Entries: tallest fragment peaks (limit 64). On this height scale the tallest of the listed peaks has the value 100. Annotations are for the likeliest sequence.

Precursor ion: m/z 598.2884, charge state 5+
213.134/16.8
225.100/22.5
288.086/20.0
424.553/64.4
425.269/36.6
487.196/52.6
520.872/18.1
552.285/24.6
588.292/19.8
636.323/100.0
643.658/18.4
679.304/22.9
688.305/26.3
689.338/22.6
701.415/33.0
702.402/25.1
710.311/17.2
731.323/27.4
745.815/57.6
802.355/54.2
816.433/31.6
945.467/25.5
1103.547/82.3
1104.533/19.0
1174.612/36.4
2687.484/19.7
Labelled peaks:
- 425.269: y3
- 213.134: y3^2
- 701.415: y5
- 816.433: y6
- 945.467: y7
- 1103.547: y9
- 552.285: y9^2
- 1174.612: y10
- 636.323: y11^2
- 424.553: y11^3
- 225.100: b2
- 487.196: b4
- 731.323: b6
- 802.355: b7
- 688.305: b13^2
- 745.815: b14^2
- 679.304: b13-H2O^2
- 288.086: internal GDD
Ranked matches:
1) HSFDPFADASKGDDLLPAGTEDYIHIR (probable, 90%)
PTMs: none; Share of listed intensity explained: 82%; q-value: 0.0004; Source protein: Eukaryotic translation initiation factor 1 (Eif1, P48024); Protein positions: 8-34; Measured neutral mass: 2986.406 Da; Termini: one end was not made by the enzyme; Order not fixed by the main ion series: H1-S2, F3-D4, P5-F6, D8-D13, G19-T20, Y23-I24, H25-R27

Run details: Material from Mus musculus was analysed. enzyme=trypsin. Instrument: Orbitrap Exploris 480; fragmentation: HCD.